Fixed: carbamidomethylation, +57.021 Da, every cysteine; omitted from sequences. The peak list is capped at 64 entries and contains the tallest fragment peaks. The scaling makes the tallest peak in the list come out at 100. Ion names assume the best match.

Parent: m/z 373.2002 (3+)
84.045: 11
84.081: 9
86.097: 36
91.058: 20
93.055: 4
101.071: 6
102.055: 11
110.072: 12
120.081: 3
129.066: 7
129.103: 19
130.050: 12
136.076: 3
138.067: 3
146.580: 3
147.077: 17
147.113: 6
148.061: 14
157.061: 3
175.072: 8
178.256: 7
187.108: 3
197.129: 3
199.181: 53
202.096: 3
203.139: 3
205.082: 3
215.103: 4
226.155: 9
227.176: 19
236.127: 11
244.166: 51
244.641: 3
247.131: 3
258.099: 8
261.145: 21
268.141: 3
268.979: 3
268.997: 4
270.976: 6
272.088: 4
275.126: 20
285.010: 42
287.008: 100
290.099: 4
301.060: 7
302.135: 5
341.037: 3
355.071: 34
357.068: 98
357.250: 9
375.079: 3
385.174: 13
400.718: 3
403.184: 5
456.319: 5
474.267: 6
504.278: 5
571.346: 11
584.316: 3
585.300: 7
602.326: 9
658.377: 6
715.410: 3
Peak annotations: E-H2O immonium at 84.045, L/I immonium at 86.097, Q immonium at 101.071, E immonium at 102.055, H immonium at 110.072, y(1)-H2O+ at 130.050, b(2)++ at 138.067, y(1)+ at 148.061, b(3)++ at 202.096, y(2)+ at 205.082, a(2)+ at 247.131, b(2)+ at 275.126, b(3)-H2O+ at 385.174, b(6)++ at 400.718, b(3)+ at 403.184, y(4)+ at 474.267, y(5)-H2O+ at 584.316, y(5)-NH3+ at 585.300, y(5)+ at 602.326, y(6)+ at 715.410
Top candidate: HHQLQRIGE
Estimated probability: 0.99
Modified residues: none
Molecular formula: C47H76N18O14
Matched intensity: 22%
Source protein: Dehydrogenase/reductase SDR family member 2, mitochondrial (DHRS2, Q13268)
Species: Homo sapiens
Order not fixed by the main ion series: none

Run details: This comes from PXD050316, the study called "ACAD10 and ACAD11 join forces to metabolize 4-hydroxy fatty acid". The sample was taken from Homo sapiens. HA/SBP-tagged ACAD10 affinity-purified from HepG2 lysate with anti-HA or streptavidin beads; S-Trap digestion with trypsin/LysC; nano-LC reversed-phase C18 gradient; Orbitrap Fusion Lumos DDA with HCD, Orbitrap MS1/MS2; Proteome Discoverer Sequest search. Experimental condition: material: cell lysate affinity pull-down; extract: anti-HA pull-down. For these measurements the instrument was Orbitrap Fusion Lumos and fragmentation was done by HCD.